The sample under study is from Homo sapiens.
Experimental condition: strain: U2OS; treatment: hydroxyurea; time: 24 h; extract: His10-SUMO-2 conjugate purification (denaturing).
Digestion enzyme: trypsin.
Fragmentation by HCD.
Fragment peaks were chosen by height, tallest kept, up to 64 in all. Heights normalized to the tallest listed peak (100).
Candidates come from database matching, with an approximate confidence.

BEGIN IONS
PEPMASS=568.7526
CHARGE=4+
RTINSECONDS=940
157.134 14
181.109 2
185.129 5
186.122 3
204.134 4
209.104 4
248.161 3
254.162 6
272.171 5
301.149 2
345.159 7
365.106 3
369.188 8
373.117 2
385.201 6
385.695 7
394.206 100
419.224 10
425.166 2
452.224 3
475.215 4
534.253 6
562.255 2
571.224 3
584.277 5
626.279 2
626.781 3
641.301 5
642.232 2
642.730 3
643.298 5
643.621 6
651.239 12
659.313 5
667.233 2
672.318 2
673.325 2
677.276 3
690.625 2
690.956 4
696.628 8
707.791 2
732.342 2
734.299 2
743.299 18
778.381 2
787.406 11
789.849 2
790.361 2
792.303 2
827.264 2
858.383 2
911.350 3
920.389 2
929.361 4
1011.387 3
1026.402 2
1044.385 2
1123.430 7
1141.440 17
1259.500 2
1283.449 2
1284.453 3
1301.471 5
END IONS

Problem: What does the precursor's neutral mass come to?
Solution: It comes to 2270.981 Da, via (m/z − 1.00728) × 4.

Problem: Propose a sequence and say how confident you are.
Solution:
- ALC[Carbamidomethyl]PDHDSDSSGKDPRN[Deamidated]SQGK, probability 85%
- ALC[Carbamidomethyl]PDHDSDSSGKDPRNSQ[Deamidated]GK, probability 10%

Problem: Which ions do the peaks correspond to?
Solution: 157.134 (a2), 185.129 (b2), 186.122 (y2-18), 204.134 (y2), 254.162 (internal PR), 301.149 (internal GKD), 345.159 (b3), 369.188 (internal DPR), 373.117 (internal C[Carbamidomethyl]PD), 385.201 (y7-18(2+)), 385.695 (y7-17(2+)), 394.206 (y7(2+)), 419.224 (y4), 534.253 (y5), 584.277 (internal PRN[Deamidated]SQ), 641.301 (internal PRN[Deamidated]SQG), 667.233 (internal PDHDSD), 673.325 (y6-17), 677.276 (b13-17(2+)), 696.628 (y19(3+)), 732.342 (y14(2+)), 734.299 (b14-18(2+)), 743.299 (b14(2+)), 787.406 (y7), 789.849 (y15(2+)), 858.383 (y16(2+)), 1011.387 (b9)

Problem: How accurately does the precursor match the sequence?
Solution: Theoretical m/z = 568.7528, thus error = -0.4 ppm.

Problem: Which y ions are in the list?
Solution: y2, y4, y5, y7, y14, y15, y16 and y19.

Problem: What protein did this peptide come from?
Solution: Zinc transporter ZIP6 (SLC39A6, Q13433), residues 144 to 164.

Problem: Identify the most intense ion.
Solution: m/z 394.206, ion y7(2+), the last 7 residues (PRNSQGK), charge 2+.